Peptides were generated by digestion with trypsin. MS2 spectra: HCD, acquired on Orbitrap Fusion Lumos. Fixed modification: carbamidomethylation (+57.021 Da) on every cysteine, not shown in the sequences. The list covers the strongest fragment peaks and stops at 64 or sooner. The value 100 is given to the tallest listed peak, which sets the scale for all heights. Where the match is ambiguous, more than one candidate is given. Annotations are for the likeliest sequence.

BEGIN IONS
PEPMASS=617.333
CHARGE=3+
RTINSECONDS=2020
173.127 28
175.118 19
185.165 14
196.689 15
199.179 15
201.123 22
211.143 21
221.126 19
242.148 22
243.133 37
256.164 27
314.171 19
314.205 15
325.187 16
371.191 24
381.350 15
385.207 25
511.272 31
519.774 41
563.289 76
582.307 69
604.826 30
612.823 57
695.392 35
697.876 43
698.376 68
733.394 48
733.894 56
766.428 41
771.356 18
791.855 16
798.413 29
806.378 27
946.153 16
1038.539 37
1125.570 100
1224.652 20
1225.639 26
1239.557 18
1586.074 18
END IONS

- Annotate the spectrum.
  175.12	y1
511.27	y4
582.31	y5
695.39	y6
766.43	y7
1038.54	y11
519.77	y11++
1125.57	y12
563.29	y12++
612.82	y13++
697.88	y15++
733.39	y16++
256.16	b3
385.21	b4
242.15	int. AGI
243.13	int. LE
314.17	int. ALE
371.19	int. LEAG
698.38	y15++ isotope
733.89	y16++ isotope

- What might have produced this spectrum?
  AALEAGIVSGGGTALAQAHR
Probability: 99%

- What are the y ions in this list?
  y1, y4, y5, y6, y7, y11, y12, y13, y15 and y16.

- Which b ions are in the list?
  b3 and b4.

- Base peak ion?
  The ion y12 gives the peak at m/z 1125.570; it corresponds to the last 12 residues (SGGGTALAQAHR), charge 1+.